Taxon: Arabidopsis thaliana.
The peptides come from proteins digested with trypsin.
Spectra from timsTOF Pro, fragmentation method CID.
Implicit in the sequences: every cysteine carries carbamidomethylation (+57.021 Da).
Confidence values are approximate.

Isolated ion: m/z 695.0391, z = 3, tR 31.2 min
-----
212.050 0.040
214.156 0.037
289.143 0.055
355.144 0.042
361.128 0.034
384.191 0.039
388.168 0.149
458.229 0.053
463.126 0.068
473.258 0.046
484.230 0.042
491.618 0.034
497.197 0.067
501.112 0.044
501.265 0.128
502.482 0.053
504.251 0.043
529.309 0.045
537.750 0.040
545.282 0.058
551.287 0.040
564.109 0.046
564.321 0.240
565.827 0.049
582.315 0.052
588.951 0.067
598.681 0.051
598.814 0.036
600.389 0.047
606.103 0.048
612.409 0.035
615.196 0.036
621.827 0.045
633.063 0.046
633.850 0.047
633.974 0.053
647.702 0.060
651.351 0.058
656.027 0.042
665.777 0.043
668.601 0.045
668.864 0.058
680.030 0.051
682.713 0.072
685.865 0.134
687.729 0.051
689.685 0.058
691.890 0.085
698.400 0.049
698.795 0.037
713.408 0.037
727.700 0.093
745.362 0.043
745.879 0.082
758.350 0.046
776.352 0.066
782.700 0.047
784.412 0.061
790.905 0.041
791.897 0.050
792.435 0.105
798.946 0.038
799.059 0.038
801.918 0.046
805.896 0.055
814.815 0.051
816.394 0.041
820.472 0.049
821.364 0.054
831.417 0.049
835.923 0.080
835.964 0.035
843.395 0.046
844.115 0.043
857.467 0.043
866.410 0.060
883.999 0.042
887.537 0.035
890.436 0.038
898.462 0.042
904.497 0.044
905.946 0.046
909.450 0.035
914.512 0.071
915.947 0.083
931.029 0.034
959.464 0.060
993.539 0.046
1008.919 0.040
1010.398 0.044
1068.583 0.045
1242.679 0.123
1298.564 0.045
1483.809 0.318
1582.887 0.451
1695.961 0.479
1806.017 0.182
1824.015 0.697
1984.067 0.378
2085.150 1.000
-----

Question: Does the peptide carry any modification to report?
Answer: None to report.

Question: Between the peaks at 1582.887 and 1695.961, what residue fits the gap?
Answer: The peaks are 113.074 apart, matching leucine or isoleucine (L/I) with residue mass 113.084.

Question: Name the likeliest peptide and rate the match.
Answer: VCQLVLQDPEAKREELR, probability 99%

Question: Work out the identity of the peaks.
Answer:
- b3, 388.17
- b4-NH3, 484.23
- y9++, 564.32
- b5-H2O, 582.32
- y10++, 621.83
- y11++, 685.87
- b6, 713.41
- b15++, 898.46
- y10, 1242.68
- y12, 1483.81
- y13, 1582.89
- y14, 1695.96
- y15-H2O, 1806.02
- y15, 1824.02
- y16, 1984.07

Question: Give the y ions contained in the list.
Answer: y9, y10, y11, y12, y13, y14, y15 and y16.

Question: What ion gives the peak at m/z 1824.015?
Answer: m/z 1824.015 is labelled y15, which refers to the last 15 residues (QLVLQDPEAKREELR), charge 1+.

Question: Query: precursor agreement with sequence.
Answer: The calculated m/z equals 695.0370; accordingly, the error equals +3.0 ppm.

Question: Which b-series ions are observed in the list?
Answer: b3, b6 and b15.